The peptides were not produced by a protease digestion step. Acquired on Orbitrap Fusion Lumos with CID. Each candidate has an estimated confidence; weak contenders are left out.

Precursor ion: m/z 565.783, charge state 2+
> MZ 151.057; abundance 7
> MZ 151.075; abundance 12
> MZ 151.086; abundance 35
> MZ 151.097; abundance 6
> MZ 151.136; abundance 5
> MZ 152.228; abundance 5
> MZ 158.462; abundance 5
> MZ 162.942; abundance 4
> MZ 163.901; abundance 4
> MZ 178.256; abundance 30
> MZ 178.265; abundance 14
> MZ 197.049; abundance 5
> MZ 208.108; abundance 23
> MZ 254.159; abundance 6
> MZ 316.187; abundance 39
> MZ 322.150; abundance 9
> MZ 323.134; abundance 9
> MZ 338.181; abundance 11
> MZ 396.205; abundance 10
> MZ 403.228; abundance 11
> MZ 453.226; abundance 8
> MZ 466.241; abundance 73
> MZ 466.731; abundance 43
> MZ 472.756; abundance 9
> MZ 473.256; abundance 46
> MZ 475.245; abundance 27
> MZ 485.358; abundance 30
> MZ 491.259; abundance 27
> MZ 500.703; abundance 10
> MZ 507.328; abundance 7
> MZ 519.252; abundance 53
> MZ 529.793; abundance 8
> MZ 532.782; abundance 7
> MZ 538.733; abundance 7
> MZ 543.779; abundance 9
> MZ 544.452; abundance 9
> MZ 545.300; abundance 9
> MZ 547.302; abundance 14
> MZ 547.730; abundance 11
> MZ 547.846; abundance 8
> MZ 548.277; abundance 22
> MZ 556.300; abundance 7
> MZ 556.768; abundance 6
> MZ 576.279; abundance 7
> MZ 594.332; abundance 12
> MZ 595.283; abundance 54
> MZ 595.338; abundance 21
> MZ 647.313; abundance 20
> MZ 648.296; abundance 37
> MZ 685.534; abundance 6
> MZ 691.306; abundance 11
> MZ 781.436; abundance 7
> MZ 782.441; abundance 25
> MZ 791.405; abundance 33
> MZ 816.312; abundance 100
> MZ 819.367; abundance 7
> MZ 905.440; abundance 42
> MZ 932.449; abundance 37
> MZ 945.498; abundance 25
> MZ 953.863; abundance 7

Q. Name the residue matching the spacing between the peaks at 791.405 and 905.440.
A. It works out to 114.035, which fits asparagine (N) (residue mass 114.043).

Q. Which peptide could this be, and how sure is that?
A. QPNPVEQRY, secure, 99%

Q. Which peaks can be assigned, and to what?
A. y3 466.241 | y4 595.283 | b5-NH3 519.252 | b8-NH3^2+ 466.731 | y7 905.440 | b6-NH3 648.296 | b8-NH3 932.449 | y6 791.405 | b8^2+ 475.245 | b2-H2O 208.108 | b6-H2O 647.313 | y2 338.181 | y6^2+ 396.205 | b3-NH3 323.134 | b3-H2O 322.150 | y7^2+ 453.226

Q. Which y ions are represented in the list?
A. y2, y3, y4, y6 and y7.

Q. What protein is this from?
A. Myotubularin (MTM1, Q13496), residues 549 to 557.

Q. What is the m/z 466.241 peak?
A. mz=466.241; ion=y3; description=the last 3 residues (QRY), charge 1+

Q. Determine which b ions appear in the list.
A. b8.